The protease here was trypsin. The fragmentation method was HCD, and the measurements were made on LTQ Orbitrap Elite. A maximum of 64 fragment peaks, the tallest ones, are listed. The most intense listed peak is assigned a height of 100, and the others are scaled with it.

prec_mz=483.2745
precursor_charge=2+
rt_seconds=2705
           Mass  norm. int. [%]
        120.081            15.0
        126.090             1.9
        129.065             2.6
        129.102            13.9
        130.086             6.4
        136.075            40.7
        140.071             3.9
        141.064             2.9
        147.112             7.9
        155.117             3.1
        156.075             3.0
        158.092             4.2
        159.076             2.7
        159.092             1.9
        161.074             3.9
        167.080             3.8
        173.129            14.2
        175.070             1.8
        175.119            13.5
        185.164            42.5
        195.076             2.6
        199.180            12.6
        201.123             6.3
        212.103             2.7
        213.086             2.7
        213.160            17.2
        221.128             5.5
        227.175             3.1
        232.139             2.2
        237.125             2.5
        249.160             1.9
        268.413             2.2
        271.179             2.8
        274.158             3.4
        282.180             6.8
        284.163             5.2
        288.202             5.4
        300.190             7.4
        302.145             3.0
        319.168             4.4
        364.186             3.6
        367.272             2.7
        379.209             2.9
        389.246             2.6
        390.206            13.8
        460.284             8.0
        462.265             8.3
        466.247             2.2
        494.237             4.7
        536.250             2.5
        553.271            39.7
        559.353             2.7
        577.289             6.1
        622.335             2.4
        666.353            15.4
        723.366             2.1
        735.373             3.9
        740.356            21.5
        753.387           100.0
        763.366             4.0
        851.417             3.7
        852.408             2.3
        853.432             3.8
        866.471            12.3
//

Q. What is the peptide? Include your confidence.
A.
- VLSLYASGR (99%)

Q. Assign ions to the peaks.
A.
y7	753.387
a2	185.164
imm. Y	136.075
y5	553.271
b2	213.160
y6	666.353
int. LS-CO	173.129
y4	390.206
y1	175.119
y8	866.471
b3	300.190
b3-H2O	282.180
int. LS	201.123
y3	319.168
y1-NH3	158.092
y7-H2O	735.373
int. SLY	364.186
y3-NH3	302.145
int. AS-H2O	141.064
int. AS	159.076
y5-NH3	536.250
y2	232.139